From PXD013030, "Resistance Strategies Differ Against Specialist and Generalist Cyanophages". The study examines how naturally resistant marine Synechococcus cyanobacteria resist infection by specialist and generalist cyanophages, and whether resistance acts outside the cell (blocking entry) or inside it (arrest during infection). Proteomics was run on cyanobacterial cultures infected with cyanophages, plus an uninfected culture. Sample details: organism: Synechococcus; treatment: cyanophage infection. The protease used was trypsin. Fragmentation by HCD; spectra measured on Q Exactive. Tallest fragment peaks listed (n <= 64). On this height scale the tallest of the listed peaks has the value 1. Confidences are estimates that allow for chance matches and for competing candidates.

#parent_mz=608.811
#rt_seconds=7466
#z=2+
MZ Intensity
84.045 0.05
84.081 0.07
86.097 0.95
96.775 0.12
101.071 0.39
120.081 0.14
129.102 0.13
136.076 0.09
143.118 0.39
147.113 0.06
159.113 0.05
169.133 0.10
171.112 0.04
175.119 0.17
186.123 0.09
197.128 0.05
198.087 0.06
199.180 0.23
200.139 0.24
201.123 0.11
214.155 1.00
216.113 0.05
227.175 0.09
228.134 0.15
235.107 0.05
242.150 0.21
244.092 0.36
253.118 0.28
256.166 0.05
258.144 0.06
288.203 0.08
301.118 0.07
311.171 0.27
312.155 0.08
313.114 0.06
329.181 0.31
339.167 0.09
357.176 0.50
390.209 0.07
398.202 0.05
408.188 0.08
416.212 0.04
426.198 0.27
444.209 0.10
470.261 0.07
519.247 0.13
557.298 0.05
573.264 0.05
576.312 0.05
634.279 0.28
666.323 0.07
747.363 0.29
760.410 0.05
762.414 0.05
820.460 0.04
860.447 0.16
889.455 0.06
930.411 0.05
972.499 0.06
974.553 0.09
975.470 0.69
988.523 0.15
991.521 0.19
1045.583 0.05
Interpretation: (+57.02)-AIDLIDEAGSR
Probability: 60%
Could also be: none found
Fragment assignments: 84.045 is imm. E-H2O; 86.097 is imm. L/I; 101.071 is a1; 175.119 is y1; 199.180 is int(LI-CO); 214.155 is a2; 227.175 is int(LI); 242.150 is b2; 329.181 is a3; 339.167 is b3-H2O; 357.176 is b3; 390.209 is y4; 470.261 is b4; 519.247 is y5; 634.279 is y6; 747.363 is y7; 860.447 is y8; 975.470 is y9